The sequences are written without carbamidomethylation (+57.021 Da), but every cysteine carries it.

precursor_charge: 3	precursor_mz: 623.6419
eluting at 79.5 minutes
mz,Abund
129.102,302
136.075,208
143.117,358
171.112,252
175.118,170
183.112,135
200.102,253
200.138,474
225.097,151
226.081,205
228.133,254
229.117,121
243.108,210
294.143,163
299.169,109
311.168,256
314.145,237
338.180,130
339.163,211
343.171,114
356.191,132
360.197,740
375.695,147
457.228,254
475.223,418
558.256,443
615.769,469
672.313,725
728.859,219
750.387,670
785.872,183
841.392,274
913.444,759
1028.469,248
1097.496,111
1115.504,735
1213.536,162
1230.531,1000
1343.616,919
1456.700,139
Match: VAQNILDSDYKFDNAR
Conf.: secure
Calculated monoisotopic mass: 1867.9064 Da
Precursor error: -1.4 ppm
Matched intensity: 87%
Backbone bonds with an ion: 12 of 15
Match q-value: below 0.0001
Observed mass: 1867.904 Da
Annotation: imm Y at 136.075, a2 at 143.117, b2 at 171.112, y1 at 175.118, internal AQ at 200.102, internal NI-CO at 200.138, internal NI at 228.133, internal LD at 229.117, internal QN at 243.108, b3 at 299.169, internal AQN at 314.145, y3-NH3 at 343.171, internal QNI at 356.191, y3 at 360.197, y6++ at 375.695, y7++ at 457.228, y4 at 475.223, y9++ at 558.256, y10++ at 615.769, y11++ at 672.313, y12++ at 728.859, y6 at 750.387, y13++ at 785.872, y14-NH3++ at 841.392, y7 at 913.444, y8 at 1028.469, y9-H2O at 1097.496, y9 at 1115.504, y10 at 1230.531, y11 at 1343.616, y12 at 1456.700

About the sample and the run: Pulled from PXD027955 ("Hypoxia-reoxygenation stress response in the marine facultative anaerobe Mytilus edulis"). Sample source (organism): Mytilus edulis. Recorded for this sample: material: digestive gland mitochondria; extract: phosphoprotein enrichment; treatment: hypoxia-reoxygenation (10 min anoxia, 15 min reoxygenation). Enzyme: trypsin. Instrument = Q Exactive.